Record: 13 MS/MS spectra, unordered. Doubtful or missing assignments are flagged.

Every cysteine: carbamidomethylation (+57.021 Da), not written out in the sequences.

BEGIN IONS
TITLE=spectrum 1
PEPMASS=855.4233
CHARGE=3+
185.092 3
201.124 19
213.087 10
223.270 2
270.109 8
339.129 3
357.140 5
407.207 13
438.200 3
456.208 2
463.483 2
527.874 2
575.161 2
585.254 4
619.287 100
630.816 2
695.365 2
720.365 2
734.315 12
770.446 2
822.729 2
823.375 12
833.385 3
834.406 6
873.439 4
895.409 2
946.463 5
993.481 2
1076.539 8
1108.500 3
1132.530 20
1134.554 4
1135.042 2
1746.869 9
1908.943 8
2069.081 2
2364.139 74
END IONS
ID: VTPDGSVELYDKKGELVDPDMTR
How sure: very likely
Lower-ranked matches: n/a
Fragment annotation:
m/z 619.287: y5
m/z 2364.139: y21
m/z 1132.530: y10
m/z 201.124: b2
m/z 407.207: y3
m/z 734.315: y6
m/z 213.087: internal PD
m/z 270.109: internal PDG
m/z 1908.943: y16
m/z 1076.539: y19(2+)
m/z 357.140: internal PDGS
m/z 946.463: y8
m/z 585.254: internal PDGSVE
m/z 833.385: y7
m/z 185.092: internal PD-28
m/z 456.208: internal PDGSV
m/z 630.816: y11(2+)

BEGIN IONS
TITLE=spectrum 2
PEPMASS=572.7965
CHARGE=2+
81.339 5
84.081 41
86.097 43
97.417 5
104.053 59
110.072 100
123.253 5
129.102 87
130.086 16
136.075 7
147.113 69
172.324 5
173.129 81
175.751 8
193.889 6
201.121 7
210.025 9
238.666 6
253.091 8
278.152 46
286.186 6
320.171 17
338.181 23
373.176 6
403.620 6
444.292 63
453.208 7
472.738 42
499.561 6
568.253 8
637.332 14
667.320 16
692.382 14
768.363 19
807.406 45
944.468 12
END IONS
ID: SLHDALMVMK
How sure: near certain
Lower-ranked matches: n/a
Fragment annotation:
m/z 110.072: immonium H
m/z 129.102: y1-18
m/z 173.129: a2
m/z 147.113: y1
m/z 104.053: immonium M
m/z 278.152: y2
m/z 807.406: y7
m/z 86.097: immonium L/I
m/z 472.738: y8(2+)
m/z 84.081: immonium K-17
m/z 338.181: b3
m/z 768.363: b7
m/z 320.171: b3-18
m/z 130.086: y1-17
m/z 692.382: y6
m/z 637.332: b6
m/z 944.468: y8
m/z 253.091: internal HD
m/z 453.208: b4
m/z 201.121: b2

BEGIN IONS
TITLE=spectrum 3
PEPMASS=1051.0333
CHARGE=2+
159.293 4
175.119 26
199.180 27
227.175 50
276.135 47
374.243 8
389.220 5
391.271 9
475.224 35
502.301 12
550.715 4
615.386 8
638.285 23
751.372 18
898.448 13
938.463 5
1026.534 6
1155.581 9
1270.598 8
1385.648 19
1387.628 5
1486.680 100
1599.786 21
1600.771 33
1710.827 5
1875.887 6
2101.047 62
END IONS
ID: LLFQLTDDEKFLYGQDR
How sure: near certain
Lower-ranked matches: n/a
Fragment annotation:
m/z 1486.680: y12
m/z 2101.047: parent
m/z 227.175: b2
m/z 276.135: internal FQ
m/z 475.224: y4
m/z 199.180: a2
m/z 175.119: y1
m/z 638.285: y5
m/z 1385.648: y11
m/z 751.372: y6
m/z 898.448: y7
m/z 502.301: b4
m/z 1155.581: y9
m/z 374.243: b3
m/z 615.386: b5
m/z 1270.598: y10
m/z 1026.534: y8
m/z 389.220: internal LFQ

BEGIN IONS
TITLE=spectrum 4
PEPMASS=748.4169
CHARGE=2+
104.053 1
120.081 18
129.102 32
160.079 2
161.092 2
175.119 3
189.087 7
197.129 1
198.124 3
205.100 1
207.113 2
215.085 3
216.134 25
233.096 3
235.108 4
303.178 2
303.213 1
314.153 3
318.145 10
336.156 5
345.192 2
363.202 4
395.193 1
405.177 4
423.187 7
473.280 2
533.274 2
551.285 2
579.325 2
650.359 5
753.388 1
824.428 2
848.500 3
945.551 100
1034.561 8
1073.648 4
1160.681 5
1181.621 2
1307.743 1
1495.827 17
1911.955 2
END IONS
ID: TSFSKPVVAYIAGR
How sure: near certain
Lower-ranked matches: n/a
Fragment annotation:
m/z 945.551: y9
m/z 216.134: internal SK
m/z 120.081: immonium F
m/z 1495.827: parent
m/z 318.145: b3-18
m/z 189.087: b2
m/z 423.187: b4
m/z 650.359: y6
m/z 1160.681: y11
m/z 336.156: b3
m/z 1073.648: y10
m/z 405.177: b4-18
m/z 235.108: internal SF
m/z 363.202: internal FSK
m/z 848.500: y8
m/z 198.124: internal SK-18
m/z 175.119: y1
m/z 551.285: b5
m/z 579.325: y5
m/z 473.280: y9(2+)
m/z 345.192: internal FSK-18
m/z 207.113: internal SF-28
m/z 161.092: a2
m/z 303.178: y3
m/z 533.274: b5-18
m/z 395.193: a4
m/z 1307.743: y12
m/z 197.129: internal PV

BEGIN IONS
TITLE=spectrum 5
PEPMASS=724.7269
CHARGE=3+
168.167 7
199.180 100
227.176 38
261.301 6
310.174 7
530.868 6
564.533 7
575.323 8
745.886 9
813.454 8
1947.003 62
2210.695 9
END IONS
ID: LIETGSALGREEVLEKHYK
How sure: toss-up
Lower-ranked matches: n/a
Fragment annotation:
m/z 199.180: a2
m/z 227.176: b2
m/z 575.323: y4
m/z 310.174: y2

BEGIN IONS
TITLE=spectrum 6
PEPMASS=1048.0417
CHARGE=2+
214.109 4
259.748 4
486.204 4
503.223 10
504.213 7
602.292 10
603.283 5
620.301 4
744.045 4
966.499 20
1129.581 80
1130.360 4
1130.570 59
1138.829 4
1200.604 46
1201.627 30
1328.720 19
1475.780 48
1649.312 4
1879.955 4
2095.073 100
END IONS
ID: TGNFTVFKAPAGIICTGGAGR
How sure: toss-up
Lower-ranked matches: n/a
Fragment annotation:
m/z 2095.073: parent
m/z 1129.581: y12
m/z 1475.780: y15
m/z 1200.604: y13
m/z 966.499: b9
m/z 1328.720: y14
m/z 503.223: b5-18
m/z 602.292: b6-18
m/z 504.213: b5-17
m/z 603.283: b6-17
m/z 620.301: b6

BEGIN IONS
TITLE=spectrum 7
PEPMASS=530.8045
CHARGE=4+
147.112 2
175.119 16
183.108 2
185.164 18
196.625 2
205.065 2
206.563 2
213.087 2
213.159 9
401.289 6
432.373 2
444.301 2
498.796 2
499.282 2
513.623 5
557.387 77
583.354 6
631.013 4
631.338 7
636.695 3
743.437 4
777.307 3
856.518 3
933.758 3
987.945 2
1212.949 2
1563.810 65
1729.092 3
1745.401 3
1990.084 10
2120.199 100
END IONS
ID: IVVDERERPSGIPDILRR
How sure: very likely
Lower-ranked matches: n/a
Fragment annotation:
m/z 2120.199: parent
m/z 557.387: y4
m/z 1563.810: b14
m/z 185.164: a2
m/z 175.119: y1
m/z 1990.084: y17-17
m/z 213.159: b2
m/z 444.301: y3
m/z 213.087: internal PD

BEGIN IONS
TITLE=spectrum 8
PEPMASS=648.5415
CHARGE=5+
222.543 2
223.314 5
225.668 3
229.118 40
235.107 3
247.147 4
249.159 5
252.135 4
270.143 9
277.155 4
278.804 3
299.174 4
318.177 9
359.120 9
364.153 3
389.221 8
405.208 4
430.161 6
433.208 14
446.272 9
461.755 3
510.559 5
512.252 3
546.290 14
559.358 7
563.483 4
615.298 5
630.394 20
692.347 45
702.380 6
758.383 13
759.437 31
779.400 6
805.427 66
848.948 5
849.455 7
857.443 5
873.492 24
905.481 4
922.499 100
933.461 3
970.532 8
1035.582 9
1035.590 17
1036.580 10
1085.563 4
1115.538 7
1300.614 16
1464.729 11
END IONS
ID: MKPTAYLVNTSRGEIIDENALYEALKNGK
How sure: very likely
Lower-ranked matches: n/a
Fragment annotation:
m/z 922.499: y8
m/z 805.427: b7
m/z 692.347: b6
m/z 229.118: internal ID
m/z 759.437: y7
m/z 630.394: y6
m/z 433.208: internal PTAY
m/z 546.290: internal PTAYL
m/z 1464.729: y13
m/z 1036.580: y9 M+1
m/z 446.272: y4
m/z 270.143: internal PTA
m/z 318.177: y3
m/z 1035.582: y9
m/z 359.120: internal DEN
m/z 559.358: y5
m/z 249.159: internal YL-28
m/z 905.481: y8-17
m/z 277.155: internal YL
m/z 252.135: internal PTA-18
m/z 299.174: internal NAL
m/z 512.252: b5-17
m/z 461.755: y8(2+)
m/z 364.153: internal YEA
m/z 235.107: internal AY

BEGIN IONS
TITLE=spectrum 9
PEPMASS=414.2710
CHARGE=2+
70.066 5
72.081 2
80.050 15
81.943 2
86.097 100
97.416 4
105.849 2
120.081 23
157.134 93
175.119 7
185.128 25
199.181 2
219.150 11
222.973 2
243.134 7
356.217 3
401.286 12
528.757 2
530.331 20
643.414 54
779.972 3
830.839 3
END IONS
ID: AILELLR
How sure: near certain
Lower-ranked matches: n/a
Fragment annotation:
m/z 86.097: immonium L/I
m/z 157.134: a2
m/z 643.414: y5
m/z 185.128: b2
m/z 530.331: y4
m/z 401.286: y3
m/z 175.119: y1
m/z 243.134: internal LE
m/z 356.217: internal ILE

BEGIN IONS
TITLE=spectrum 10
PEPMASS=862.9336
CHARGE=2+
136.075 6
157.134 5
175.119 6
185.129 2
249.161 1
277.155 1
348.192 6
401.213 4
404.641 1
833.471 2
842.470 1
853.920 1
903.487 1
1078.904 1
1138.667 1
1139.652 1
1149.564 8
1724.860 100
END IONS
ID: AIYIDTENTFRPER
How sure: very likely
Lower-ranked matches: n/a
Fragment annotation:
m/z 1724.860: parent
m/z 1149.564: y9
m/z 136.075: immonium Y
m/z 175.119: y1
m/z 348.192: b3
m/z 157.134: a2
m/z 401.213: y3
m/z 185.129: b2
m/z 853.920: parent-18(2+)

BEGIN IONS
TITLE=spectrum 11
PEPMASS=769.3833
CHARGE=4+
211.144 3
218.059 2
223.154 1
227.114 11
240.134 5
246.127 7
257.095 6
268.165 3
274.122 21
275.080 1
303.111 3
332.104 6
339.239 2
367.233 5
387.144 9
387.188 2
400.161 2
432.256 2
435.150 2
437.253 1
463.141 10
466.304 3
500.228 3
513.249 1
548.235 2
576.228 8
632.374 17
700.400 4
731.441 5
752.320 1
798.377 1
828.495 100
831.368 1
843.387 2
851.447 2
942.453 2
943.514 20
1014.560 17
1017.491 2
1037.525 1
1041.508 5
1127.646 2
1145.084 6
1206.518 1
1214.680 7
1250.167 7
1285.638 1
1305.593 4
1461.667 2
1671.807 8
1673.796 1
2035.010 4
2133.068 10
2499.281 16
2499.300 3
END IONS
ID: ICGGGMPIGVVCGDKDIMSLADPVSIREK
How sure: near certain
Lower-ranked matches: n/a
Fragment annotation:
m/z 828.495: y7
m/z 274.122: b2
m/z 943.514: y8
m/z 632.374: y5
m/z 1014.560: y9
m/z 2133.068: y19
m/z 576.228: b6
m/z 1250.167: y23(2+)
m/z 1214.680: y11
m/z 246.127: a2
m/z 1145.084: y21(2+)
m/z 332.104: internal CGGG
m/z 731.441: y6
m/z 367.233: internal PIGV
m/z 211.144: internal PI
m/z 268.165: internal PIG
m/z 303.111: internal GGGM
m/z 466.304: internal PIGVV
m/z 2499.300: y23
m/z 942.453: b10
m/z 1127.646: y10
m/z 387.188: internal SLAD
m/z 843.387: b9
m/z 432.256: y3
m/z 548.235: a6
m/z 218.059: internal CG
m/z 275.080: internal CGG

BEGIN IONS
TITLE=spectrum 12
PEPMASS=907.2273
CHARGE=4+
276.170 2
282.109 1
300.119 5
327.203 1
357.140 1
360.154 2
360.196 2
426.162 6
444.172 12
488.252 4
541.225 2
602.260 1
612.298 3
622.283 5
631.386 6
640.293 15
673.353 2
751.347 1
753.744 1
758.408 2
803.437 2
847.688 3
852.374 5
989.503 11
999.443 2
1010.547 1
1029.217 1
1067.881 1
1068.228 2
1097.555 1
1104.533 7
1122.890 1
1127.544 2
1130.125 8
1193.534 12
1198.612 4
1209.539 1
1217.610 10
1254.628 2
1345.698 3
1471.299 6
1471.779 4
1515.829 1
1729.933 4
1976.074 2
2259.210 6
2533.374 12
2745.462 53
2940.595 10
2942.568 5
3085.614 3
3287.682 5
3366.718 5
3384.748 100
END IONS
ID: IQPSDGSPVPDFKPGQFVTLGLKLDGEGDKITNR
How sure: very likely
Lower-ranked matches: n/a
Fragment annotation:
m/z 3384.748: y32
m/z 2745.462: y25
m/z 2533.374: y23
m/z 444.172: internal PSDGS
m/z 989.503: y9
m/z 1217.610: y11
m/z 1104.533: y10
m/z 1471.299: y27(2+)
m/z 631.386: y5
m/z 300.119: internal PSD
m/z 3287.682: y31
m/z 3366.718: y32-18
m/z 488.252: internal PDFK
m/z 1729.933: y16
m/z 3085.614: y29
m/z 1345.698: y12
m/z 541.225: internal PSDGSP
m/z 758.408: y14(2+)
m/z 276.170: internal FK
m/z 673.353: y12(2+)
m/z 360.154: internal PDF
m/z 803.437: y7
m/z 1976.074: y18
m/z 357.140: internal PSDG
m/z 282.109: internal PSD-18
m/z 1029.217: y29(3+)
m/z 1515.829: y14

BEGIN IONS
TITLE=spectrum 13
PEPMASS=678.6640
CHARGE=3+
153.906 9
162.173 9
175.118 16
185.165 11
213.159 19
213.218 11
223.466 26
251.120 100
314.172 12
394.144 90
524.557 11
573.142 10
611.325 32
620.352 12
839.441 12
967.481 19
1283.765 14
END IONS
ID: MFDVVITTCGALDHDIAR
How sure: very likely
Lower-ranked matches: n/a
Fragment annotation:
m/z 251.120: a2
m/z 394.144: b3
m/z 611.325: y5
m/z 967.481: y9
m/z 213.159: internal VI
m/z 175.118: y1
m/z 314.172: internal DVV
m/z 839.441: y7
m/z 185.165: internal VI-28

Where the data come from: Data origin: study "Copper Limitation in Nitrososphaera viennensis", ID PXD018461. Source species: Nitrososphaera viennensis EN76. The protease here was trypsin. Analysis was carried out on Q Exactive Plus. Fragment peaks have been charge-reduced to 1+ wherever their charge could be determined.